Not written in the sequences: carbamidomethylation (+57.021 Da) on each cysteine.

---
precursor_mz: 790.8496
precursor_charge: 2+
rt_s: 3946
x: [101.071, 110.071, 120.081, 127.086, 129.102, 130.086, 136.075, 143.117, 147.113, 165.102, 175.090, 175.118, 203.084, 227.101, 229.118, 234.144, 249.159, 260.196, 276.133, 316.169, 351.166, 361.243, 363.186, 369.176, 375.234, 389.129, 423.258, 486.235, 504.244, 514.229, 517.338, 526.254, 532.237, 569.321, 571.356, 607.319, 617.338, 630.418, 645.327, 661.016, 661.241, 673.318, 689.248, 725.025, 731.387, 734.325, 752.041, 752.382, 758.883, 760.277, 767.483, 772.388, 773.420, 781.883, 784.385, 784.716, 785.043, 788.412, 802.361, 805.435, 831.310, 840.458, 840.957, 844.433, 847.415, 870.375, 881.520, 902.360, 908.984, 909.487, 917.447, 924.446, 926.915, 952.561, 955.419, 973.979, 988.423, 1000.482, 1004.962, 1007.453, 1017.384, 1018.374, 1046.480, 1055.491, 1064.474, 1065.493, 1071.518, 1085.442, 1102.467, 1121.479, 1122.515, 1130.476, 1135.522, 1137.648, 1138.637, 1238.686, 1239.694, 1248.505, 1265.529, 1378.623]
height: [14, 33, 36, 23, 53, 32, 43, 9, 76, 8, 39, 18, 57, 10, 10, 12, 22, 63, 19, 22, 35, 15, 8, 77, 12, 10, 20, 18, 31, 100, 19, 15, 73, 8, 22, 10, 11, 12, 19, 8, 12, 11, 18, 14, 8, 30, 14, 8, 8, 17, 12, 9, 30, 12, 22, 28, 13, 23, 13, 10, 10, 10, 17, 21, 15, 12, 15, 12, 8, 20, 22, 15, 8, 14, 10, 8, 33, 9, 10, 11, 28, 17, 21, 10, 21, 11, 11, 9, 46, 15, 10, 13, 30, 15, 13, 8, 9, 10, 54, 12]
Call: AMIYNGEEFYESK, secure
Molecular formula: C71H101N15O24S
Calculated monoisotopic mass: 1579.6865 Da
Intensity explained: 28%
Bonds covered: 10 of 12
Order not fixed by the main ion series: A1-M2, G6-E7
Ions assigned: 147.113 -> y1, 234.144 -> y2, 363.186 -> y3, 526.254 -> y4, 673.318 -> y5, 802.361 -> y6, 988.423 -> y8, 1102.467 -> y9, 1265.529 -> y10, 1378.623 -> y11, 203.084 -> b2, 316.169 -> b3, 129.102 -> y1-H2O, 130.086 -> y1-NH3, 1085.442 -> y9-NH3, 1248.505 -> y10-NH3, 175.090 -> a2, 120.081 -> Imm-F, 136.075 -> Imm-Y
Further peaks fit a co-eluting peptide: DGTDYHAAADLTGQANHIGVTIK, 3+, precursor 790.05. Ions: 260.196 -> y2, 361.243 -> y3, 389.129 -> b4, 630.418 -> y6, 689.248 -> b6, 881.520 -> y8, 902.360 -> b9, 952.561 -> y9, 1017.384 -> b10, 1130.476 -> b11, 1238.686 -> y12

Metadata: Enzyme: trypsin. Precursors were fragmented using HCD; instrument: Orbitrap Exploris 480.